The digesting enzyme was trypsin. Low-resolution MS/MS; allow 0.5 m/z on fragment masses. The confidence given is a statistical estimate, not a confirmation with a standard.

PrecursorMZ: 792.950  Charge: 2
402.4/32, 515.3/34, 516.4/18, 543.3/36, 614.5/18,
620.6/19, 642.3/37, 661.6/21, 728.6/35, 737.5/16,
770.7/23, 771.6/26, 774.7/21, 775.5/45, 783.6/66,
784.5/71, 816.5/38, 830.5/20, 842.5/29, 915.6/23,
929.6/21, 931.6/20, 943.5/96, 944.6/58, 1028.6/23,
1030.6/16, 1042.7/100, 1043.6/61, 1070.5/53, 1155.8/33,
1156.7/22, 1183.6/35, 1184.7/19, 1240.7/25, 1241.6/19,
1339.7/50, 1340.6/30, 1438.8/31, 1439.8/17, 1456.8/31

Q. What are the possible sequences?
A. KGDEIVTNGGVIGVVK
Probability: 99%
Other candidates: none close

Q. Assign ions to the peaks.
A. 402.4 [y4]; 515.3 [y5]; 543.3 [b5]; 614.5 [y6]; 642.3 [b6]; 728.6 [y8]; 783.6 [precursor-H2O++]; 842.5 [y9]; 943.5 [y10]; 944.6 [y10 isotope]; 1042.7 [y11]; 1043.6 [y11 isotope]; 1070.5 [b11]; 1155.8 [y12]; 1156.7 [y12 isotope]; 1183.6 [b12]; 1184.7 [b12 isotope]; 1240.7 [b13]; 1241.6 [b13 isotope]; 1339.7 [b14]; 1340.6 [b14 isotope]; 1438.8 [b15]; 1456.8 [y15]

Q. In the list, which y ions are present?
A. y4, y5, y6, y8, y9, y10, y11, y12 and y15.